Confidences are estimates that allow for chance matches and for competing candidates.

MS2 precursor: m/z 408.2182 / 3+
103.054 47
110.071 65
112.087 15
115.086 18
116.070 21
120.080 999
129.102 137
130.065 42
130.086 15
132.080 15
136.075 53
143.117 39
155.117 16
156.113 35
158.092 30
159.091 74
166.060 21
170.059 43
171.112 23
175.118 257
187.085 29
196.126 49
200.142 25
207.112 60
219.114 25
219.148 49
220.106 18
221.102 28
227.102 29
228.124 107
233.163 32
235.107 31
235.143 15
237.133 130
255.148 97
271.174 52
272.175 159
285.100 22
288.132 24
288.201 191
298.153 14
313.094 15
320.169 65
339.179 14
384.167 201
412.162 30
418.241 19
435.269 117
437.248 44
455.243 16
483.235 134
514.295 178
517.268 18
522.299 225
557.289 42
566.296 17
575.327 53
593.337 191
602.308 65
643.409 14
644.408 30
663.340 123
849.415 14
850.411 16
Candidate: VHM[Oxidation]VFASFIR
Probability correct: 99%
PTMs: oxidation on M3
Measured neutral mass: 1221.633 Da
Stretches of unproven order: V1-H2
Explained peaks: 120.080: immonium F, 175.118: y_1, 522.299: y_4, 384.167: b_3, 593.337: y_5, 288.201: y_2, 483.235: b_4, 237.133: b_2, 435.269: y_3, 320.169: b_3-CH4SO, 110.071: immonium H, 207.112: internal-SF-CO, 575.327: y_5-H2O, 271.174: y_2-NH3, 235.107: internal-SF, 158.092: y_1-NH3, 285.100: internal-HM[Oxidation], 418.241: y_3-NH3, 455.243: a_4, 112.087: immonium R-NH3

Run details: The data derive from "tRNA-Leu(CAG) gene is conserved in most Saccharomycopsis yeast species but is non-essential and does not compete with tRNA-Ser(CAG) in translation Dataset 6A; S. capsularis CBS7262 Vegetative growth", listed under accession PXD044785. Sample organism: Saccharomycopsis capsularis. The sample: strain: CBS7262; material: cells; time: vegetative growth, 3 days; medium: YPD agar. The proteins underwent trypsin digestion. Spectrometer: Q Exactive. These are deconvoluted peaks, so an ion of higher charge, the precursor included, can appear at its 1+ m/z.